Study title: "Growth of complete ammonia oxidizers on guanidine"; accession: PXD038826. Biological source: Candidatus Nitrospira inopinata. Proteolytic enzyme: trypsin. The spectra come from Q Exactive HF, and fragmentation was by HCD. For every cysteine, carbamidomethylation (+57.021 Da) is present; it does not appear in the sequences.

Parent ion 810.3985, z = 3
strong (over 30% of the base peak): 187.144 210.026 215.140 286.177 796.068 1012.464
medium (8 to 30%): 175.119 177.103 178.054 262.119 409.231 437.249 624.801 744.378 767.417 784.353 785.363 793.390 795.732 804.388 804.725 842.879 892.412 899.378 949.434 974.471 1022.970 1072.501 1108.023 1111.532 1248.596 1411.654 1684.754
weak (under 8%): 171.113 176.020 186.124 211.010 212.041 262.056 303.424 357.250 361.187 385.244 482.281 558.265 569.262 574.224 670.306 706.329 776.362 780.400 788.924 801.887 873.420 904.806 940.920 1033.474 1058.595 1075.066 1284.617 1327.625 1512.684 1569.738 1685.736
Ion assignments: y1 +R at 175.119, y3 +PH at 409.231, y4 +C at 569.262, y5 +T at 670.306, y6 +N at 784.353, y7 +D at 899.378, y8 +I at 1012.464, y9 +V at 1111.532, y10 +H at 1248.596, y10 2+ at 624.801, y11 +Y at 1411.654, y11 2+ at 706.329, y13 +GT at 1569.738, y13 2+ at 785.363, y14 +D at 1684.754, y14 2+ at 842.879, y15 2+ +V at 892.412, y16 2+ +N at 949.434, y17 2+ +F at 1022.970, y18 2+ +V at 1072.501, y19 2+ +A at 1108.023, b2 +TL at 215.140, b3 +A at 286.177, b4 +V at 385.244, y13-H2O 2+ at 776.362, y16-NH3 2+ at 940.920, a2 at 187.144, a4 at 357.250, prec-H2O 3+ at 804.388, prec-NH3 3+ at 804.725, AV internal at 171.113, FN internal at 262.119, VFN internal at 361.187
Proposed sequence: TLAVFNVDGTYHVIDNTCPHR, very strong, 99%
PTMs: only the fixed ones
Chemical formula: C106H161N31O33S
Error: +5.9 ppm
Matched intensity: 68%
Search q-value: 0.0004
Protein's organism: Candidatus Nitrospira
Measured neutral mass: 2428.174 Da
Order taken from the database: T1-L2, G9-T10, P19-H20